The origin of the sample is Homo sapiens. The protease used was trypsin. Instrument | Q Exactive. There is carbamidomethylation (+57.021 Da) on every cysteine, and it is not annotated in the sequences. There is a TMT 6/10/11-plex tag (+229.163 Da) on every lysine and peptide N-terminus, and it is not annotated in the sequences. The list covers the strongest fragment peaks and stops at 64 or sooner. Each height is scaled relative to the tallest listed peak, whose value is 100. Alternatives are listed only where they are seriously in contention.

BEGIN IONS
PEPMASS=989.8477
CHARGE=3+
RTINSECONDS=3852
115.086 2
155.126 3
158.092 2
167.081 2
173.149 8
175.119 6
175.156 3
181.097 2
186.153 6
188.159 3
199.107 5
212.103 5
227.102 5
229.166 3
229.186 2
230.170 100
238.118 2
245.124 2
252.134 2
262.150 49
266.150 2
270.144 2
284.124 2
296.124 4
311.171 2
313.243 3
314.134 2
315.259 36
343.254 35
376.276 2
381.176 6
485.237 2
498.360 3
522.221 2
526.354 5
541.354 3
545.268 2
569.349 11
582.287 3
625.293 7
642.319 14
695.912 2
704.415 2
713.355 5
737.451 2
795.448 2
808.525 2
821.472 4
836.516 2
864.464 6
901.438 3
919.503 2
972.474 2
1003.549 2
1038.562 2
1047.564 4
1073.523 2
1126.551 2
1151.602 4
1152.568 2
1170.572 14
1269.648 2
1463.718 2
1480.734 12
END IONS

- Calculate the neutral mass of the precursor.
  With 1.00728 as the proton mass, (m/z − 1.00728) × 3 = 2966.521 Da.

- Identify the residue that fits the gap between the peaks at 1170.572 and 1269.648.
  Measured gap 99.076 versus residue mass 99.068: a match to valine (V).

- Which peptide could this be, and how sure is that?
  IPEPES[Phospho]PAKPNVPTASTAPPADSR (99%)

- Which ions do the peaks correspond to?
  175.119 y1 +R; 262.150 y2 +S; 545.268 y5 +PAD; 642.319 y6 +P; 713.355 y7 +A; 901.438 y9 +ST; 972.474 y10 +A; 1073.523 y11 +T; 1170.572 y12 +P; 1269.648 y13 +V; 1480.734 y15 +PN; 919.503 y16++ +K; 1003.549 y18++ +PA; 343.254 b1 +I; 569.349 b3 +PE; 795.448 b5 +PE; 158.092 y1-NH3; 245.124 y2-NH3; 625.293 y6-NH3; 1152.568 y12-H2O; 1463.718 y15-NH3; 864.464 b6-H3PO4; 315.259 a1; 541.354 a3; 181.097 internal PT-H2O; 199.107 internal PT; 212.103 internal PN; 227.102 internal PE; 252.134 internal PTA-H2O; 266.150 internal APP; 270.144 internal PTA; 284.124 internal PAD; 311.171 internal PNV; 381.176 internal PPAD; 526.354 internal PAK; 737.451 internal PAKPN; 836.516 internal PAKPNV; 230.170 tag ion

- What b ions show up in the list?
  b1, b3 and b5.

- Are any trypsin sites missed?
  No, none.

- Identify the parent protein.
  Protein phosphatase 1 regulatory subunit 12C (PPP1R12C, Q9BZL4), residues 504 to 527.